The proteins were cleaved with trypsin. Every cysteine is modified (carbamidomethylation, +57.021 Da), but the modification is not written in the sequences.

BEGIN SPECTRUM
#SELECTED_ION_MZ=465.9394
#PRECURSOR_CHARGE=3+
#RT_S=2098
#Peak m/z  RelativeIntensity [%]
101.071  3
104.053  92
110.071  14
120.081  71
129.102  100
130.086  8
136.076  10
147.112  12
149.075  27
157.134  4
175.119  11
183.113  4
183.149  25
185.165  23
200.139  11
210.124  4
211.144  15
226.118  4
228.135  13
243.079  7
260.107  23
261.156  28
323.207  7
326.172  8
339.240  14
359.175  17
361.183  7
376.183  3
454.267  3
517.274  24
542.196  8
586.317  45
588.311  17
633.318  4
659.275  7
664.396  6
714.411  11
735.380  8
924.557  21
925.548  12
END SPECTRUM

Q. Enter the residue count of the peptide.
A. The peptide is 12 residues long.

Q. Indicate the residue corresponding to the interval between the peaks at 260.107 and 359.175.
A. The separation is 99.068, consistent with valine (V) at residue mass 99.068.

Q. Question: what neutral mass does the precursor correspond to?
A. Applying (m/z − 1.00728) × 3 yields 1394.796 Da.

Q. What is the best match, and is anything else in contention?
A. MQVIPLKPLDNK, 99%

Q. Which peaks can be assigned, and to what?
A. {"imm(Q)": 101.071, "imm(M)": 104.053, "y1-H2O": 129.102, "y1-NH3": 130.086, "y1": 147.112, "b2-NH3": 243.079, "b2": 260.107, "y2": 261.156, "int(PLD)": 326.172, "int(PLK)": 339.240, "b3": 359.175, "y3": 376.183, "b8 2+": 454.267, "y5": 586.317, "y6": 714.411, "y8": 924.557}

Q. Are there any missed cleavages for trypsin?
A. None were missed.

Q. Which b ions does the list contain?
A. b2, b3 and b8.